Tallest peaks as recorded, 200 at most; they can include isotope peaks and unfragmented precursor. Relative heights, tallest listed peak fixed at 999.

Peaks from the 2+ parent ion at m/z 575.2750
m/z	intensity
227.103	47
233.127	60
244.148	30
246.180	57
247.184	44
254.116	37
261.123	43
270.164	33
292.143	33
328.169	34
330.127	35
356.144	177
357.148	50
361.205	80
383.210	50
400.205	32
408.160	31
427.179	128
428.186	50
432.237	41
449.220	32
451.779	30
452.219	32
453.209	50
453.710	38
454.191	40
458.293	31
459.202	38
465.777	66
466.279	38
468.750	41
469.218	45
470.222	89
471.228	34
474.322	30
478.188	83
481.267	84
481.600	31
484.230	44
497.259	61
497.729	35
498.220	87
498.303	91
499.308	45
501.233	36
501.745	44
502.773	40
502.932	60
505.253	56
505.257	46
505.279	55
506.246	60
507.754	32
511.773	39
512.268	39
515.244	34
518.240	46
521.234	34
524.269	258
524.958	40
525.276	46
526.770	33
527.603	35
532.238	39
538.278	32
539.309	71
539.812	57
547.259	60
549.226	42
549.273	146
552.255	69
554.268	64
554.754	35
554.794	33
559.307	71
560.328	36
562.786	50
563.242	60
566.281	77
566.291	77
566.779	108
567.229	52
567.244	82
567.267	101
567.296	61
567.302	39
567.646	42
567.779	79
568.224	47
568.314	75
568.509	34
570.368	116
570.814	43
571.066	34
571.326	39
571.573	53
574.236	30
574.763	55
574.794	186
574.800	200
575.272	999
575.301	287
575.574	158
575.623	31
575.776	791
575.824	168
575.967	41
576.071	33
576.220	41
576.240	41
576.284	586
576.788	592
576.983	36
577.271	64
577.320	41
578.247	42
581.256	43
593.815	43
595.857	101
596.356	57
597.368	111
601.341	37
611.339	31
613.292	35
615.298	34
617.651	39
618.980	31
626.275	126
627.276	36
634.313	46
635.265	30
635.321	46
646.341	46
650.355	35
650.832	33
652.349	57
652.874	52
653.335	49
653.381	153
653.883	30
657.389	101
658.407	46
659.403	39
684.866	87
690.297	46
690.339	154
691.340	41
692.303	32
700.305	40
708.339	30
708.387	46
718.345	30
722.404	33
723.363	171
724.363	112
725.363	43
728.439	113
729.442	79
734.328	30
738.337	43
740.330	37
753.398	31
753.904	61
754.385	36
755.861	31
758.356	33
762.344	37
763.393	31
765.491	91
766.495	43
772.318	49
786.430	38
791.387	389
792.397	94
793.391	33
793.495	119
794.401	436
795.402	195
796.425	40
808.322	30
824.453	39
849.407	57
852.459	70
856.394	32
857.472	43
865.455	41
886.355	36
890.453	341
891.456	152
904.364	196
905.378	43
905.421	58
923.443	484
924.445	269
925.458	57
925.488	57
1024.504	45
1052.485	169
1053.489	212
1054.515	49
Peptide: PEEAAQYDVK (99%)
Modified residues: none | Molecular formula: C50H76N12O19 | Theoretical neutral mass: 1148.5350 Da | Precursor error: +0.4 ppm | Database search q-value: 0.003 | Observed mass: 1148.535 Da
Assignments:
246.18 y2
361.21 y3
524.27 y4
723.36 y6
794.40 y7
923.44 y8
1052.49 y9
227.10 b2
356.14 b3
427.18 b4
498.22 b5
626.28 b6
904.36 b8
634.31 y5-H2O
772.32 b7-NH3
886.36 b8-H2O
470.22 a5
575.27 prec 2+
330.13 int EEA
478.19 int AQYD
357.15 b3 isotope
428.19 b4 isotope
471.23 a5 isotope
525.28 y4 isotope
627.28 b6 isotope
724.36 y6 isotope
725.36 y6 2nd isotope
795.40 y7 isotope
924.45 y8 isotope
1053.49 y9 isotope

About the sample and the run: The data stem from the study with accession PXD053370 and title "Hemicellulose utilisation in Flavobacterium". Sample species: Flavobacterium sp. F52. Sample conditions: strain: DSM2064 (UW101); material: whole cells; medium: minimal A medium with xyloglucan. The protease here was trypsin. Instrument of acquisition: Orbitrap Fusion.